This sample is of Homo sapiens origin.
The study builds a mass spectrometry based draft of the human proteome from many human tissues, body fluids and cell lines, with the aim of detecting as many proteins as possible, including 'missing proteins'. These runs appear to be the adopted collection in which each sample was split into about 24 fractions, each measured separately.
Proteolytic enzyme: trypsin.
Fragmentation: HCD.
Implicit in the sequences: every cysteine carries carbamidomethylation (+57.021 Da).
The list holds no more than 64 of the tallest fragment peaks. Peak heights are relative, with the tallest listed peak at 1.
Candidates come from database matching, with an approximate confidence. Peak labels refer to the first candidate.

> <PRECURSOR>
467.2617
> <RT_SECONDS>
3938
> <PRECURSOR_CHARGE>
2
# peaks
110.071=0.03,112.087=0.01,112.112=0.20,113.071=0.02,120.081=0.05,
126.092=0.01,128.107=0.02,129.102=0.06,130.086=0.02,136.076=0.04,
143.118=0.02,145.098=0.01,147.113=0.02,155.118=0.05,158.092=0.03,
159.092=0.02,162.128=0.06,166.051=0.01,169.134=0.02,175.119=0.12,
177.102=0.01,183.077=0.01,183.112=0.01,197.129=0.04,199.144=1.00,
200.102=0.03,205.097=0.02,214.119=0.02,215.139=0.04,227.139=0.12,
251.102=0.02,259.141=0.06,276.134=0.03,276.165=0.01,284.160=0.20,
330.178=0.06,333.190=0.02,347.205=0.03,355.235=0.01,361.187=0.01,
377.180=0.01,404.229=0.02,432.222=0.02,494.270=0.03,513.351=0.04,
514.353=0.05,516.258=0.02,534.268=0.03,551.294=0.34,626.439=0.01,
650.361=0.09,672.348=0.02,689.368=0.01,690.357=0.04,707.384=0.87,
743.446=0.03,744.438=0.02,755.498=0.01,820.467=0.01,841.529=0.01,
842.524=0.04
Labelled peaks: {"y1 +R": 175.119, "y2 +T": 276.165, "y3 +A": 347.205, "y4 +F": 494.270, "y5 +G": 551.294, "y6 +V": 650.361, "y7 +G": 707.384, "y8 +L": 820.467, "b2 +[+42.0106]-AL": 227.139, "b3 +G": 284.160, "y1-NH3": 158.092, "y2-NH3": 259.141, "y3-NH3": 330.178, "y5-NH3": 534.268, "y7-H2O": 689.368, "y7-NH3": 690.357, "a2": 199.144, "internal GF-CO": 177.102, "internal GF": 205.097, "internal GVG": 214.119, "internal GFA": 276.134, "internal GVGF": 361.187, "internal GFAT": 377.180, "immonium R-NH3": 112.087, "immonium F": 120.081}
Peptide candidates:
- [+42.0106]-ALGVGFATR: high
Modifications: acetylation on the N-terminus | Molecular formula: C42H68N12O12 | Calculated monoisotopic mass: 932.5080 Da | Error: +0.9 ppm | Explained intensity: 75% | Backbone bonds with an ion: 8 of 8 | Protein match: Fatty acid-binding protein, brain (FABP7, O15540) | Taxon: Homo sapiens | Observed mass: 932.509 Da